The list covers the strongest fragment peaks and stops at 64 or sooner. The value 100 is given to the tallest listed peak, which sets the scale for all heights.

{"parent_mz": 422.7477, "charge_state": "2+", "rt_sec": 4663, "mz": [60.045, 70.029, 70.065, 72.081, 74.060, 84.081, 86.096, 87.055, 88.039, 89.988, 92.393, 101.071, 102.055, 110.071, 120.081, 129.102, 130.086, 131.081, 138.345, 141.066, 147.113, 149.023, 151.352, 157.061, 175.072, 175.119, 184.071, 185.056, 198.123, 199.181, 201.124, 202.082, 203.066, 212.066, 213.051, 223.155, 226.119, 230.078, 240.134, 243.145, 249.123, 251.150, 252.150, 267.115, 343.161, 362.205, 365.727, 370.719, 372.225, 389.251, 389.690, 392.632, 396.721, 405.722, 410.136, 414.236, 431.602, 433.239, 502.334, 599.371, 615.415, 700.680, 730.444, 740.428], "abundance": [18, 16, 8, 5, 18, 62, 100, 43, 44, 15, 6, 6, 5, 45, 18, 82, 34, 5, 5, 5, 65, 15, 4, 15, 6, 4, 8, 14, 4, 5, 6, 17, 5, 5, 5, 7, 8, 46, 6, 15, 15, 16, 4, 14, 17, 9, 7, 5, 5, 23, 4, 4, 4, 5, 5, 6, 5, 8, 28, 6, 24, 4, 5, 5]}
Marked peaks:
m/z 84.081: immonium K-NH3
m/z 86.096: immonium L/I
m/z 87.055: a1
m/z 88.039: immonium D
m/z 129.102: y1-H2O
m/z 130.086: y1-NH3
m/z 147.113: y1
m/z 202.082: a2
m/z 212.066: b2-H2O
m/z 213.051: b2-NH3
m/z 230.078: b2
m/z 243.145: int. NK
m/z 343.161: b3
m/z 365.727: y6²⁺
m/z 372.225: y3-NH3
m/z 389.251: y3
m/z 414.236: prec-NH3²⁺
m/z 502.334: y4
m/z 615.415: y5
m/z 730.444: y6
What it could be: {"NDLLNKK": 0.98}
Modifications: none
Elemental formula: C36H65N11O12
Theoretical neutral mass: 843.4814 Da
Explained intensity: 62%
Bond coverage: 5 of 6
Neutral mass: 843.481 Da
Order not fixed by the main ion series: N5-K6

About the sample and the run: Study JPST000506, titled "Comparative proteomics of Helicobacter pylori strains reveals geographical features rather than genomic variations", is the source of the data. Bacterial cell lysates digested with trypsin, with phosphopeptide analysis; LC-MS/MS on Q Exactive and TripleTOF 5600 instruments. Experimental condition: organism: Helicobacter pylori. The digestion used trypsin.